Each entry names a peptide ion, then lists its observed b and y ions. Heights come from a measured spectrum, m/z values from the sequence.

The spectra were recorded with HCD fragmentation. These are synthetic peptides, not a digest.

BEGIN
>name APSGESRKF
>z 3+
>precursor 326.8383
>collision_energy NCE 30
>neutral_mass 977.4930
M/Z        Height     Annotation
166.086    16         y1
169.097    7          b2
269.161    17         y4(2+)
294.181    6          y2
333.682    8          y5(2+)
343.167    2          b7(2+)
362.193    44         y6(2+)
405.709    100        y7(2+)
450.282    6          y3
454.235    14         y8(2+)
537.314    56         y4
666.357    25         y5
723.378    50         y6
810.410    80         y7
END

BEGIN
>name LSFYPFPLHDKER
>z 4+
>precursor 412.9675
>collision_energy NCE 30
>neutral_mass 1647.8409
M/Z        Height     Annotation
175.119    9          y1
201.123    4          b2
298.831    6          y7(3+)
304.162    2          y2
342.675    56         y5(2+)
348.192    11         b3
380.205    3          y9(3+)
399.217    16         y6(2+)
432.257    16         y3
447.743    100        y7(2+)
511.255    10         b4
521.277    12         y8(2+)
547.283    24         y4
569.804    8          y9(2+)
608.308    8          b5
609.303    2          b10(2+)
651.336    2          y10(2+)
684.342    35         y5
797.426    10         y6
894.479    10         y7
END

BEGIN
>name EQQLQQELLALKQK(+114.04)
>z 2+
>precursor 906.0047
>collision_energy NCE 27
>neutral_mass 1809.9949
M/Z        Height     Annotation
258.108    22         b2
261.156    36         y1
386.167    39         b3
389.214    38         y2
499.251    25         b4
517.309    100        y3
627.310    15         b5
630.393    62         y4
656.883    3          y10(2+)
701.430    89         y5
713.425    4          y11(2+)
755.368    9          b6
777.454    17         y12(2+)
814.515    56         y6
841.483    5          y13(2+)
884.411    13         b7
927.599    43         y7
997.495    19         b8
1056.641   36         y8
1110.579   17         b9
1181.616   22         b10
1184.700   43         y9
1294.700   15         b11
1312.758   43         y10
1425.842   27         y11
1550.854   8          b13
1553.901   8          y12
END

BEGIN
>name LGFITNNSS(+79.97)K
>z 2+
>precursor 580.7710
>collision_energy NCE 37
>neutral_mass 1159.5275
M/Z        Height     Annotation
147.113    100        y1
171.113    36         b2
318.181    47         b3
401.143    10         y3
629.229    17         y5
730.277    57         y6
843.361    19         y7
1047.451   15         y9
END

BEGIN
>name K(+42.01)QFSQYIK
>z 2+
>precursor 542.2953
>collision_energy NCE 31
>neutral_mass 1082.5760
M/Z        Height     Annotation
147.113    25         y1
260.197    14         y2
299.171    44         b2
423.260    14         y3
446.240    10         b3
551.319    6          y4
638.351    27         y5
661.330    7          b5
785.419    100        y6
824.394    9          b6
913.478    24         y7
937.478    1          b7
END

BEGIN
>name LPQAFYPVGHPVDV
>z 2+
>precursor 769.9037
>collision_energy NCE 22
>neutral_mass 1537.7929
M/Z        Height     Annotation
211.144    13         b2
233.113    2          y2
339.203    14         b3
410.240    27         b4
429.234    52         y4
555.790    7          b10(2+)
557.308    33         b5
566.293    3          y5
604.317    4          b11(2+)
623.315    14         y6
653.851    48         b12(2+)
664.835    22         y12(2+)
711.364    48         b13(2+)
713.362    100        y13(2+)
720.372    53         b6
722.383    3          y7
817.424    1          b7
819.436    71         y8
916.493    8          b8
973.514    2          b9
982.499    38         y9
1110.573   31         b10
1129.568   24         y10
1200.605   18         y11
1328.663   9          y12
END

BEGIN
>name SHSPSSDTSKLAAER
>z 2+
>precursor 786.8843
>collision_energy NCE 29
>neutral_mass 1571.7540
M/Z        Height     Annotation
175.119    3          y1
225.098    87         b2
312.130    70         b3
375.199    3          y3
409.183    2          b4
446.236    2          y4
559.320    3          y5
631.323    22         y12(2+)
674.839    70         y13(2+)
687.415    2          y6
698.274    2          b7
743.368    9          y14(2+)
774.447    3          y7
875.495    12         y8
990.521    3          y9
1077.553   5          y10
1164.585   3          y11
1261.638   100        y12
1348.670   38         y13
1398.650   3          b14
END

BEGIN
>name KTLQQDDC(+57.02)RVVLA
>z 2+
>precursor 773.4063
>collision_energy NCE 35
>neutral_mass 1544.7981
M/Z        Height     Annotation
203.139    15         y2
230.150    19         b2
343.234    11         b3
471.293    4          b4
557.377    6          y5
573.272    36         b9(2+)
599.351    3          b5
622.806    19         b10(2+)
658.835    8          y11(2+)
672.340    24         b11(2+)
714.378    8          b6
717.408    100        y6
728.882    9          b12(2+)
829.405    14         b7
832.435    35         y7
947.461    31         y8
1075.520   49         y9
1145.537   1          b9
1203.579   31         y10
1244.605   1          b10
1316.663   31         y11
1417.710   12         y12
END

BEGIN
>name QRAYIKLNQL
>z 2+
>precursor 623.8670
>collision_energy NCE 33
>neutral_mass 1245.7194
M/Z        Height     Annotation
132.102    6          y1
260.160    14         y2
285.167    9          b2
374.203    13         y3
380.727    5          b6(2+)
437.269    20         b7(2+)
487.287    3          y4
494.290    22         b8(2+)
519.267    22         b4
558.320    17         b9(2+)
632.352    100        b5
728.466    4          y6
760.446    70         b6
873.531    41         b7
987.573    30         b8
END

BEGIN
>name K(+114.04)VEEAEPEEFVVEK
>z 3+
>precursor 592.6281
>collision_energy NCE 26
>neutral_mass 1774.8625
M/Z        Height     Annotation
147.113    5          y1
276.155    4          y2
336.172    2          b5(2+)
342.214    4          b2
375.224    6          y3
400.693    3          b6(2+)
471.256    5          b3
474.292    4          y4
488.753    100        y8(2+)
578.262    1          b9(2+)
600.299    10         b4
621.361    9          y5
671.336    27         b5
750.403    19         y6
800.378    40         b6
879.446    11         y7
976.499    41         y8
1155.516   1          b9
1176.578   1          y10
END

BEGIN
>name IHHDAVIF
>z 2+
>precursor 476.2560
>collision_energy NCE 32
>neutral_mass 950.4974
M/Z        Height     Annotation
166.086    51         y1
251.150    7          b2
252.122    3          b4(2+)
279.170    19         y2
287.640    16         b5(2+)
337.174    8          b6(2+)
388.209    15         b3
503.236    14         b4
574.273    62         b5
673.342    100        b6
786.426    8          b7
END

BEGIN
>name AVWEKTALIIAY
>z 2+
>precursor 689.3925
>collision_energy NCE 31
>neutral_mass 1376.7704
M/Z        Height     Annotation
171.113    11         b2
182.081    71         y1
253.118    78         y2
357.192    5          b3
366.202    8          y3
450.253    8          b8(2+)
479.286    1          y4
486.235    10         b4
506.795    10         b9(2+)
563.337    2          b10(2+)
614.330    7          b5
715.377    6          b6
786.414    16         b7
892.550    2          y8
899.499    77         b8
1012.583   100        b9
1125.667   11         b10
1196.704   3          b11
END